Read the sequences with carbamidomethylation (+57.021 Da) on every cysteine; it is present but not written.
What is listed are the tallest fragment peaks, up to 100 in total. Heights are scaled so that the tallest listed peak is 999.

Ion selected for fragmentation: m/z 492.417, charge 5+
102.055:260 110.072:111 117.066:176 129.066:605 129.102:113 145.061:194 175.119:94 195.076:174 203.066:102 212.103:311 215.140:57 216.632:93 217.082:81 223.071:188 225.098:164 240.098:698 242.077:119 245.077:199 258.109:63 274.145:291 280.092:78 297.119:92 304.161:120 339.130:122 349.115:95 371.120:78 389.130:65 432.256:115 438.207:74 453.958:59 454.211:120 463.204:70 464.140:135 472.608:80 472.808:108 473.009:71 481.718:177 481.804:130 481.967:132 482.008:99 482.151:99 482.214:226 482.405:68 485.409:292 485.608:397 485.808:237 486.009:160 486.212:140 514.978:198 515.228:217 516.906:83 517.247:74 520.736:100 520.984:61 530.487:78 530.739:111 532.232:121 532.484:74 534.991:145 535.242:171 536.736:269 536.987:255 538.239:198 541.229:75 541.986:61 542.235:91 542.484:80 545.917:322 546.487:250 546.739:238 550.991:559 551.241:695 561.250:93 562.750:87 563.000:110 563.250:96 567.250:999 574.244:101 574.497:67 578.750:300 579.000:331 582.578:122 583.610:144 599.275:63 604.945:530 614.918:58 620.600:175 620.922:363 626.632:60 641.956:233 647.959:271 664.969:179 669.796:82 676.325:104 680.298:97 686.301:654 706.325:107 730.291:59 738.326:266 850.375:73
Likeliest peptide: EQGSDEISHHEKM[Oxidation]EEEDKER
How sure: confident
Modifications: oxidation on M13
Chemical formula: C97H152N30O43S
Species: Homo sapiens
Measured neutral mass: 2457.049 Da
What each peak is:
102.055 a1
110.072 imm H
175.119 y1
216.632 y3++
240.098 b2-H2O
258.109 b2
274.145 y4++
297.119 b3-H2O
304.161 y2
389.130 internal-GSDE
432.256 y3
538.239 y12+++
541.229 y8++
542.235 internal-HEKM[Oxidation]
567.250 y13+++
604.945 y14+++
647.959 y15+++
669.796 y10++
676.325 y5
680.298 b12-H2O++
686.301 y16+++
706.325 y11-CH4SO++
738.326 y11++
850.375 y13++

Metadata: Taxonomy: Homo sapiens. Recorded for this sample: material: FFPE prostate tissue; extract: whole cell protein extract; method: super-SILAC spike-in, SAX fractionation, Q Exactive. Cleavage enzyme: trypsin. The fragments were produced by HCD.